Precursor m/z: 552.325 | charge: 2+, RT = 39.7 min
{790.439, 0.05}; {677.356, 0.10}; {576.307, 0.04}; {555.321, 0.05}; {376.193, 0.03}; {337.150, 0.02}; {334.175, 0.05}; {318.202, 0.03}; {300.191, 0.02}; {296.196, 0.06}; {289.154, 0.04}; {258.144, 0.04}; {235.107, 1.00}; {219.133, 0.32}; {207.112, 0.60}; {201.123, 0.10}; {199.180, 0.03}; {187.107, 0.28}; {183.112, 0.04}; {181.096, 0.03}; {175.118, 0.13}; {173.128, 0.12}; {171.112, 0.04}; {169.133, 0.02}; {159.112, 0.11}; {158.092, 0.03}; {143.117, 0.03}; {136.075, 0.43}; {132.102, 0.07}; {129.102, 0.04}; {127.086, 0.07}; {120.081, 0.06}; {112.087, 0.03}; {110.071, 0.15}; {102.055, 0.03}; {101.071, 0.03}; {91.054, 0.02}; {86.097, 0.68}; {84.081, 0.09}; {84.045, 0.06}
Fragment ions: 86.097 is imm(L/I); 112.087 is imm(R-NH3); 158.092 is y1-NH3; 173.128 is a2; 175.118 is y1; 183.112 is b2-H2O; 201.123 is b2; 296.196 is b3-H2O; 376.193 is y3; 576.307 is y5; 677.356 is y6; 790.439 is y7
Call: LSLLTTVSNR - 90%
Molecular formula: C47H86N14O16
Calculated mass: 1102.6346 Da
Share of listed intensity explained: 27%
Backbone bonds with an ion: 6 of 9
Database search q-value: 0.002
From protein: Vitamin D-binding protein (GC, A0ABM5E801)
Protein positions: 165-174
Species: Vicugna pacos
Observed mass: 1102.635 Da
Peptide ends: one end was not made by the enzyme

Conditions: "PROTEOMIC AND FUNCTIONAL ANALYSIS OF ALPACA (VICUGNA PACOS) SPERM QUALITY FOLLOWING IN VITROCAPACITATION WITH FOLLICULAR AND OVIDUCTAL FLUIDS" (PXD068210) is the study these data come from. The specimen is from Vicugna pacos. Sample conditions: material: follicular fluid; time: preovulatory (7-9 mm follicles). Proteins were cut into peptides with trypsin. Instrument = Q Exactive; fragmentation = HCD.